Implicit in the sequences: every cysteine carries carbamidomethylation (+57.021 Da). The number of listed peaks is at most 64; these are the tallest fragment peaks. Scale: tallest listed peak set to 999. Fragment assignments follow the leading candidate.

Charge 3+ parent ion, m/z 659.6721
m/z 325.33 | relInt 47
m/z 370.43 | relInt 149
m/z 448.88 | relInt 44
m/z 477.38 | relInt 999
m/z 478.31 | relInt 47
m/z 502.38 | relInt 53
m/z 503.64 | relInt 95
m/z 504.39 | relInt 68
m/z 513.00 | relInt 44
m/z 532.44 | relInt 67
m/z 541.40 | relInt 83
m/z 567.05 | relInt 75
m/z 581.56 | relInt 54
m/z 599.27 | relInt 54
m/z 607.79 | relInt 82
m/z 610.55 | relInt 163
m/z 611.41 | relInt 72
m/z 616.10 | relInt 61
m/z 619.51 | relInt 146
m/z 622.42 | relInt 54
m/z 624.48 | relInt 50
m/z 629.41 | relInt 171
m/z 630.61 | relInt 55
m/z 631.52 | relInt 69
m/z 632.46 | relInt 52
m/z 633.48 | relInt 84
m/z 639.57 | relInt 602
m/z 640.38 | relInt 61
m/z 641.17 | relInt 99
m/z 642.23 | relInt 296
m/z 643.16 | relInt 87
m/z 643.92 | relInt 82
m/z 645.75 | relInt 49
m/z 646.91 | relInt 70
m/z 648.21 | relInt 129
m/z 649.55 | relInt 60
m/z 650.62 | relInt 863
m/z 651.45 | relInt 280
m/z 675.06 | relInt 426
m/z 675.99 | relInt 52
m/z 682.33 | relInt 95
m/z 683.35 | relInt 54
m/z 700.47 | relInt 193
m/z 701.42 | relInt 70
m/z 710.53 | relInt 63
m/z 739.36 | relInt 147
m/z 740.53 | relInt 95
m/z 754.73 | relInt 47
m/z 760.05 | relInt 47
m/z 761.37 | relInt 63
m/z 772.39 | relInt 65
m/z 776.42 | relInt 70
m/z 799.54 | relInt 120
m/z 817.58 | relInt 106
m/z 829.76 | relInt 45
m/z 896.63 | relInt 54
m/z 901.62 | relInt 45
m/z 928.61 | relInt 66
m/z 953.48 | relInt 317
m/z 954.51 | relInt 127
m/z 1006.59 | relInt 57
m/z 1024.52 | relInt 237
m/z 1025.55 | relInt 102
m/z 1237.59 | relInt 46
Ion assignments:
953.48	y9
477.38	y9²⁺
639.57	y12²⁺ +PVQ
675.06	y13²⁺ +A
710.53	y14²⁺ +A
629.41	b6
700.47	b7 +A
896.63	b9 +PV
448.88	b9²⁺
1024.52	b10 +Q
513.00	b10²⁺
682.33	b7-H2O
1006.59	b10-H2O
541.40	y10²⁺ or b5-NH3
630.61	b6 isotope
701.42	b7 isotope
954.51	y9 isotope
1025.55	b10 isotope
Call: INTQTAAPVQPPPSDAVDR
Assignment confidence: 0.90
Formula: C84H137N25O30; Theoretical neutral mass: 1975.9963 Da; Bond coverage: 5 of 18; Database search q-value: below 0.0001; Precursor neutral mass: 1975.994 Da; Order not shown by the fragments: I1-T5, P8-V9, P11-R19

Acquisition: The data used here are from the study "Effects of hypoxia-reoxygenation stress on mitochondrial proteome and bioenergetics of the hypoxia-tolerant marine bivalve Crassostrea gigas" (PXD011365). Sample species: Magallana gigas. Conditions of this sample: material: gill mitochondria; extract: phosphoprotein-enriched mitochondrial proteins. The proteins underwent trypsin digestion. MS2 resolution: low (0.5 m/z tolerance).